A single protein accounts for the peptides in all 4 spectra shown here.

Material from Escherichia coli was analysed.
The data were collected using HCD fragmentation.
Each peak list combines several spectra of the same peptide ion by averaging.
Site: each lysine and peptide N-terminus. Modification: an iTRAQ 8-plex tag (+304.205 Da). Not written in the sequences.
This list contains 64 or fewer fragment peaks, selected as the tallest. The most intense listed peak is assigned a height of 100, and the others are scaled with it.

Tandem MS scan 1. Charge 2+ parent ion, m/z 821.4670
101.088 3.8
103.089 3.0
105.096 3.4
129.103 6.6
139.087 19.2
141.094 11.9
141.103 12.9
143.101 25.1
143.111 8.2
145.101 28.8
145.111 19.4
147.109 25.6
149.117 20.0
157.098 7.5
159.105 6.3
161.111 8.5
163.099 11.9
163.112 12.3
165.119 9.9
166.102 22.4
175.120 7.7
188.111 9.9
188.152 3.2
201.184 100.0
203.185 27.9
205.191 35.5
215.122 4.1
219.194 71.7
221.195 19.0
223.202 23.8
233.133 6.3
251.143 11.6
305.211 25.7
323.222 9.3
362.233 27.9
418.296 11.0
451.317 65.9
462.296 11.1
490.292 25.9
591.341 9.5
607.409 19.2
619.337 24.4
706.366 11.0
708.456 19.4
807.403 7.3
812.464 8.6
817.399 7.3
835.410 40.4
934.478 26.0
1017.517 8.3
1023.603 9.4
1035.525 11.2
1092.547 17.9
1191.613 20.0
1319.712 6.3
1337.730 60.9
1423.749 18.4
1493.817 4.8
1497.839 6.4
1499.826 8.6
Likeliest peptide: GQESEVTGVK
Assignment confidence: 99%
Lower-ranked matches: none
Peak identities:
mz,ion
305.211,whole tag
362.233,b1
451.317,y1
462.296,a2
490.292,b2
591.341,a3
607.409,y3
619.337,b3
706.366,b4
708.456,y4
812.464,precursor-H2O(2+)
817.399,b5-H2O
835.410,b5
934.478,b6
1017.517,b7-H2O
1023.603,y7
1035.525,b7
1092.547,b8
1191.613,b9

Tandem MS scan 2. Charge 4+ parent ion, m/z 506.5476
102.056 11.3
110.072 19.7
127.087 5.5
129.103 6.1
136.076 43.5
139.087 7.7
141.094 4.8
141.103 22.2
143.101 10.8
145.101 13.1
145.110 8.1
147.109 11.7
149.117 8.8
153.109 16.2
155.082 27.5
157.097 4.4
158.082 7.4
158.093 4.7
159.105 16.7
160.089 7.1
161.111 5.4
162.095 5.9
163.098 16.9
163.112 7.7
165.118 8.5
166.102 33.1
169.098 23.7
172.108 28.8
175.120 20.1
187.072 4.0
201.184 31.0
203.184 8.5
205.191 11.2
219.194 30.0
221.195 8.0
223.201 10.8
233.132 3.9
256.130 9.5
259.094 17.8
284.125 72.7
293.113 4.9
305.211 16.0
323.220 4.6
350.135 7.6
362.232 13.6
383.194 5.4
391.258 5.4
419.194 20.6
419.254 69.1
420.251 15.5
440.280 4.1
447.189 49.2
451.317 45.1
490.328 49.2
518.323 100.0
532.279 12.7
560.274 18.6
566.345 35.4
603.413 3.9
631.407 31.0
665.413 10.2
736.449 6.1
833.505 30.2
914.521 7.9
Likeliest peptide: GGVIPGEYIPAVDK
Assignment confidence: 99%
Lower-ranked matches: none
Peak identities:
mz,ion
102.056,E immonium
136.076,Y immonium
284.125,PGE internal
305.211,whole tag
350.135,GEY internal
362.232,b1
383.194,PAVD internal
391.258,a2
419.254,b2
420.251,b2 isotope
447.189,PGEY internal
451.317,y1
490.328,a3
518.323,b3
560.274,PGEYI internal
566.345,y2
603.413,a4
631.407,b4
665.413,y3
736.449,y4
833.505,y5
914.521,b7

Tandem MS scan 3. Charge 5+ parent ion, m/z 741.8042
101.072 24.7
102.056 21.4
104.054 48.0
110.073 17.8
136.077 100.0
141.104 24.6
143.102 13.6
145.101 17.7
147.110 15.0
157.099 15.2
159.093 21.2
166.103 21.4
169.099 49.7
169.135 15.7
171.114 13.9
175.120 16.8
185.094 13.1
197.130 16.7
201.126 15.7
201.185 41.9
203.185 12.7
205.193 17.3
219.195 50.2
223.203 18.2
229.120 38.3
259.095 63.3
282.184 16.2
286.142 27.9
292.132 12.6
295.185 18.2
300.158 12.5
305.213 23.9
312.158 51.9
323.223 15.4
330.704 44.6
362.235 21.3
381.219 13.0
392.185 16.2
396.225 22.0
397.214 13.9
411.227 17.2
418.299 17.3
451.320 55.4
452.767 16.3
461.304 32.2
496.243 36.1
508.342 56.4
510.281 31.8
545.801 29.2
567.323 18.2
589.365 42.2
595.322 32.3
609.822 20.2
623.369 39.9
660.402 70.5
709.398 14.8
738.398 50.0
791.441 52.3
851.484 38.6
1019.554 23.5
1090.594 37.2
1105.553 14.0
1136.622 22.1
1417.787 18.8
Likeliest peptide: GVQAMLDAVIDYLPSPVDVPAIN[Deamidated]GILDDGK
Assignment confidence: 99%
Lower-ranked matches: none
Peak identities:
mz,ion
101.072,Q immonium
104.054,M immonium
136.077,Y immonium
282.184,PAI internal
286.142,DAV internal
300.158,LDA internal
305.213,whole tag
312.158,PVD internal
362.235,b1
381.219,PSPV internal
392.185,IDY internal
397.214,PAIN[Deamidated] internal
411.227,PVDV internal
451.320,y1
461.304,b2
496.243,PSPVD internal
508.342,y2
567.323,PAIN[Deamidated]GI internal
589.365,b3
623.369,y3
660.402,b4
709.398,y11(2+)
738.398,y4
791.441,b5
851.484,y5
1019.554,b7
1090.594,b8
1136.622,y8

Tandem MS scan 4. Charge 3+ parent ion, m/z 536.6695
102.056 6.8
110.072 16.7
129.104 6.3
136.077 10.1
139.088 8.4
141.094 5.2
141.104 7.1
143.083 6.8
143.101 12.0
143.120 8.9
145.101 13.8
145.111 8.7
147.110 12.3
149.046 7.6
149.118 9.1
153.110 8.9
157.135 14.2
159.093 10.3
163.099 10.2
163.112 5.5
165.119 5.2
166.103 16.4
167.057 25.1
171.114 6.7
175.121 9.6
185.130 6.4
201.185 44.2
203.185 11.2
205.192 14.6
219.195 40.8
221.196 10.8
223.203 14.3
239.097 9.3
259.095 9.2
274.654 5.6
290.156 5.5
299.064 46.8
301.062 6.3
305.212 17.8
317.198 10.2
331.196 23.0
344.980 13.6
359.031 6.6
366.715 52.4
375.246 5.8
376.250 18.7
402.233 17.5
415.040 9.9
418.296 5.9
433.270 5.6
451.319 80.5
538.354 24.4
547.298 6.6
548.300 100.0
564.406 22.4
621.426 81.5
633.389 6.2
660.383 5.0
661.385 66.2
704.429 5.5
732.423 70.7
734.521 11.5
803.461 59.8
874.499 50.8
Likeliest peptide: AGDIAAAIGLK
Assignment confidence: 99%
Lower-ranked matches: none
Peak identities:
mz,ion
143.083,AA internal
143.120,IG-CO internal
157.135,IA-CO internal
171.114,IG internal
185.130,IA internal
305.212,whole tag
376.250,b1
433.270,b2
451.319,y1
548.300,b3
564.406,y2
621.426,y3
633.389,a4
661.385,b4
704.429,a5
732.423,b5
803.461,b6
874.499,b7

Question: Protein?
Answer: Elongation factor G (fusA, P0A6M8).

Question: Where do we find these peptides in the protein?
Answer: GVQAMLDAVIDYLPSPVDVPAINGILDDGK (274-303), AGDIAAAIGLK (379-389), GGVIPGEYIPAVDK (542-555), GQESEVTGVK (644-653).

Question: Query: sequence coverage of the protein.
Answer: 9% coverage, from 65 of 704 residues.